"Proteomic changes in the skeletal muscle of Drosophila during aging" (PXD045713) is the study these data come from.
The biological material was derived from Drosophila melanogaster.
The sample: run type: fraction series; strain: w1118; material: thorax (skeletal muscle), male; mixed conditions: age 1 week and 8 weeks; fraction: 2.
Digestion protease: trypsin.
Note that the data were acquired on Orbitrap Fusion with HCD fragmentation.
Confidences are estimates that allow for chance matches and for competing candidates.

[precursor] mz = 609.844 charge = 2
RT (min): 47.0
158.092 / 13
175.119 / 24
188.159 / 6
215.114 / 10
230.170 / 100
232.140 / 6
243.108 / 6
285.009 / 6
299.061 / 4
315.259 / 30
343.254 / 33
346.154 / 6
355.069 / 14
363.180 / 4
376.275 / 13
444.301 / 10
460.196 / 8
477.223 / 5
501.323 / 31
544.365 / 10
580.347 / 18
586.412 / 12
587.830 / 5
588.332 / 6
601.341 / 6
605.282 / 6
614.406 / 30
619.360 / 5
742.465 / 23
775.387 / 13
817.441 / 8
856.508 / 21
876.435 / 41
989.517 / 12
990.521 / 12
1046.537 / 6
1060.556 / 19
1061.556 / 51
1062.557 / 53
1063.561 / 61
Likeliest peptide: [+229.1629]-ITGIQNMGR [0.99]
PTMs: a TMT 6/10/11-plex tag on the N-terminus | Chemical formula: C48[13C]4H92N15[15N]O15S | Matched intensity: 58% | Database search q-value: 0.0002 | From protein: T-complex protein 1 subunit delta (CCT4, Q9VK69) | Species: Drosophila melanogaster | Precursor neutral mass: 1217.673 Da | Order not fixed by the main ion series: none
Fragment annotation: y1-NH3 = 158.092, y1 = 175.119, y2-NH3 = 215.114, cleaved tag = 230.170, y2 = 232.140, QN internal = 243.108, a1 = 315.259, b1 = 343.254, y3-NH3 = 346.154, y3 = 363.180, b2 = 444.301, y4-NH3 = 460.196, y4 = 477.223, b3 = 501.323, a4 = 586.412, y5 = 605.282, b4 = 614.406, b5 = 742.465, y7 = 775.387, b6 = 856.508, y8 = 876.435